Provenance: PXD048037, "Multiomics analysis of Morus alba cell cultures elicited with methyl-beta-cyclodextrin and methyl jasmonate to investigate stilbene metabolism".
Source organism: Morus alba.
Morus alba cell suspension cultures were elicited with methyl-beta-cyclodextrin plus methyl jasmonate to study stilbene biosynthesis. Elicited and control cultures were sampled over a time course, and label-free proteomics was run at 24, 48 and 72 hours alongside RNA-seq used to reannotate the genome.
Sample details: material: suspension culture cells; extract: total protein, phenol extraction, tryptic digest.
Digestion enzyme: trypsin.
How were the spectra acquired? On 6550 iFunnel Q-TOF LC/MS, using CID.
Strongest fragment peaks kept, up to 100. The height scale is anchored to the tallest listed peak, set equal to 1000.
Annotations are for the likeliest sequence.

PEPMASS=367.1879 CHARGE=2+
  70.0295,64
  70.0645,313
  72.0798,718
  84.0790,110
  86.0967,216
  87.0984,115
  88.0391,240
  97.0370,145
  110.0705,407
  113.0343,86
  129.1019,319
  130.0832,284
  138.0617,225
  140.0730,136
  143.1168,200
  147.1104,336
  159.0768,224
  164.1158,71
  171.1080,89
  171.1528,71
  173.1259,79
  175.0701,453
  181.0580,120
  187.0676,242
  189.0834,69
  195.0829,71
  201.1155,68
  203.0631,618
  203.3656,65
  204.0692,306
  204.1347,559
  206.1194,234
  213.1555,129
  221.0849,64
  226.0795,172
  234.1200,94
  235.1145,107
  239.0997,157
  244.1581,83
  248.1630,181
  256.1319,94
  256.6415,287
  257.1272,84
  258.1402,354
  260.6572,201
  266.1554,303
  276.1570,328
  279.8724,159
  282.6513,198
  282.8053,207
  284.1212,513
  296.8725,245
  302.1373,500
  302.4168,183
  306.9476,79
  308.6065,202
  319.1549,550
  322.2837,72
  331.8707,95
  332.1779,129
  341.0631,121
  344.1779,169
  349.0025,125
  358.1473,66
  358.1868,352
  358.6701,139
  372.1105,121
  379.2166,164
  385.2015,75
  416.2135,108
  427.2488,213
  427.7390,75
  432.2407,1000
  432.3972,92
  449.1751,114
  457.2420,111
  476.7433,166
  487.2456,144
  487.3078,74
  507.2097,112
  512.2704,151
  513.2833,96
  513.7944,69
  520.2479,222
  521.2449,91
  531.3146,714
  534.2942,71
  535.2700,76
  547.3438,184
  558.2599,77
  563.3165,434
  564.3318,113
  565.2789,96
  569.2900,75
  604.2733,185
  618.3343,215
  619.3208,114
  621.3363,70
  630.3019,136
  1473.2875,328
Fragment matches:
147.11 y1
204.13 y2
319.15 y3
432.24 y4
531.31 y5
266.16 y5^2+
618.33 y6
203.06 b2
302.14 b3
129.10 y1-H2O
130.08 y1-NH3
284.12 b3-H2O
88.04 a1
175.07 a2
358.19 prec-H2O^2+
358.67 prec-NH3^2+
385.20 internal-VIDG
72.08 imm(V)
84.08 imm(K-NH3)
86.10 imm(L/I)
Best match: DSVIDGK
Confidence: 99%
PTMs: none
Calculated mass: 732.3654 Da
Matched intensity: 41%
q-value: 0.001
From protein: phosphoribosylformylglycinamidine cyclo-ligase (L484_004901, W9R3S0)
Order taken from the database: none